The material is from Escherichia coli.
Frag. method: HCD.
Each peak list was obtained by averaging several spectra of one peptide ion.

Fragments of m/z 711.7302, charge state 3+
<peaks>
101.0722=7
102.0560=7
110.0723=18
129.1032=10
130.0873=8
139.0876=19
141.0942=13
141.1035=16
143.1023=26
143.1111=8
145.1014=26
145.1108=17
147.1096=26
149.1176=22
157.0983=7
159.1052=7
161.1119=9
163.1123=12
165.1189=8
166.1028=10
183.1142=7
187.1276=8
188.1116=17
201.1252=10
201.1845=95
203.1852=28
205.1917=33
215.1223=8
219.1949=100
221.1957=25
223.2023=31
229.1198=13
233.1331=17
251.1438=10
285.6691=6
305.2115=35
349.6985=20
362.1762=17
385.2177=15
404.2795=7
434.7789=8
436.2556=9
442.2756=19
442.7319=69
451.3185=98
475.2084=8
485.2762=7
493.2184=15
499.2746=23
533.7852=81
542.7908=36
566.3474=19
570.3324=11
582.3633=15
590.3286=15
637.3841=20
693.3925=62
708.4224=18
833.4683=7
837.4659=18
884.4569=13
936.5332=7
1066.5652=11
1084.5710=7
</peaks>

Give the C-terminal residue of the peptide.
Lysine (K).

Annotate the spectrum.
y_1	451.3185
y_2	566.3474
y_3	637.3841
y_4	708.4224
y_5	837.4659
y_6	936.5332
b_1	442.2756
b_2	570.3324
b_2 2+	285.6691
b_3 2+	349.6985
b_4 2+	385.2177
b_5	884.4569
b_5 2+	442.7319
b_6 2+	499.2746
b_7	1084.5710
b_7 2+	542.7908
b_7-H2O	1066.5652
b_7-H2O 2+	533.7852
b_8-H2O 2+	590.3286
imm Q	101.0722
imm E	102.0560
imm H	110.0723
intact tag	305.2115

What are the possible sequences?
[iTRAQ8plex]-HQQADLSLVEAADK[iTRAQ8plex]
Estimated probability: 99%
Lower-ranked matches: none

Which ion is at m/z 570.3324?
m/z 570.3324 is due to b_2, that is, the first 2 residues (HQ), charge 1+.